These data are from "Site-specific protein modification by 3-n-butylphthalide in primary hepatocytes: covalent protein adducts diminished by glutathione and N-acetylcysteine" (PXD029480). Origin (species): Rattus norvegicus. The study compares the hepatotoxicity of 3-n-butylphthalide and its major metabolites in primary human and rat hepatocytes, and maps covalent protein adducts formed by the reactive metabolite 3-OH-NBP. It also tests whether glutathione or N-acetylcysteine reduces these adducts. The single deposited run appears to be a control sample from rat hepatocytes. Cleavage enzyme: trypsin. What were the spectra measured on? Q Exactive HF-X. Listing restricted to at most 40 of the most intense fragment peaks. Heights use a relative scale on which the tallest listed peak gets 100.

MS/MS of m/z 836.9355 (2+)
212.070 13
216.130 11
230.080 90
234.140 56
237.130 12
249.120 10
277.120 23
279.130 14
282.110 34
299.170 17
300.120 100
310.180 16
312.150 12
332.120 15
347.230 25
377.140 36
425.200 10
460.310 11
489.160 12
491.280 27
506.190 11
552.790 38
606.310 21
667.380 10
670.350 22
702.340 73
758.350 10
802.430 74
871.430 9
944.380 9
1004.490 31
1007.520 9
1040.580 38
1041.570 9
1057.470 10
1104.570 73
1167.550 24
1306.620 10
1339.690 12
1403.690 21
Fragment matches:
mz,ion
216.13,y2-H2O
282.11,internal PSD-H2O
300.12,internal PSD
347.23,y3
460.31,y4
552.79,y11^2
670.35,y14-CH4SO^2
702.34,y14^2
1007.52,y10
1040.58,y11-CH4SO
1104.57,y11
1306.62,y13
1339.69,y14-CH4SO
1403.69,y14
Potential peptides:
1. VGIPSDPSANM[+15.9949]GALISK: highly likely, 90%
Molecular formula: C71H121N19O25S
Error: +3.7 ppm
Cleavages seen: 6 of 16
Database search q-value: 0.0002
Observed mass: 1671.856 Da